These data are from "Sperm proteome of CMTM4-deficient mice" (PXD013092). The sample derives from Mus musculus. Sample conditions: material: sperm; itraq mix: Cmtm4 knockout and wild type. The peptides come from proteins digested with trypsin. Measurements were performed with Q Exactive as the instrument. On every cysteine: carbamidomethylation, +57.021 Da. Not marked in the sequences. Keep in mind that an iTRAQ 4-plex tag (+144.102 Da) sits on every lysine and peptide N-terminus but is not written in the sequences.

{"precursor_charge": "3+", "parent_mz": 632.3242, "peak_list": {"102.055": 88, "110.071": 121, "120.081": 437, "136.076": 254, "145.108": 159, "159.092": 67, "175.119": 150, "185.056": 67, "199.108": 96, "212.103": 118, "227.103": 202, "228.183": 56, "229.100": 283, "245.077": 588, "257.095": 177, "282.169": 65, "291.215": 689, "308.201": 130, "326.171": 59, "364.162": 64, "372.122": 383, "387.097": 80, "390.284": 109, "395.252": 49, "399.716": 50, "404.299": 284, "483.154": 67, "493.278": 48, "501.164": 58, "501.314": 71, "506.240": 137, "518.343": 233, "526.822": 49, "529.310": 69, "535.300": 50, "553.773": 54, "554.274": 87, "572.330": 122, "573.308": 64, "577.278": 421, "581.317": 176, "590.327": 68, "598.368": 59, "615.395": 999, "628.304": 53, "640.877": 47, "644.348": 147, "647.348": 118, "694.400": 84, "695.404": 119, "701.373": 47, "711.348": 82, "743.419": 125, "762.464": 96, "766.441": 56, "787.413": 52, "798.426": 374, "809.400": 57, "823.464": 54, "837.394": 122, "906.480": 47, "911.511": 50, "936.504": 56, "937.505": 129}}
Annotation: [(175.119, "y1"), (572.330, "y4"), (701.373, "y5"), (798.426, "y6"), (399.716, "y6(2+)"), (911.511, "y7"), (506.240, "b3"), (577.278, "b4"), (837.394, "b6"), (809.400, "a6"), (364.162, "int. PEH"), (102.055, "imm(E)"), (110.071, "imm(H)"), (120.081, "imm(F)"), (136.076, "imm(Y)"), (145.108, "intact tag")]
Proposed sequence: TMEAPYFLPEHIFR
Reliability: high, 99%
Could also be: none close
Mods: only the fixed ones
Theoretical neutral mass: 1893.9569 Da
Error: -3.2 ppm
Explained intensity: 28%
Bonds covered: 8 of 13
Protein match: Protein EFR3 homolog A (Efr3a, Q8BG67)
Protein positions: 627-640
Residues whose order the peaks leave open: T1-E3, P5-Y6, H11-F13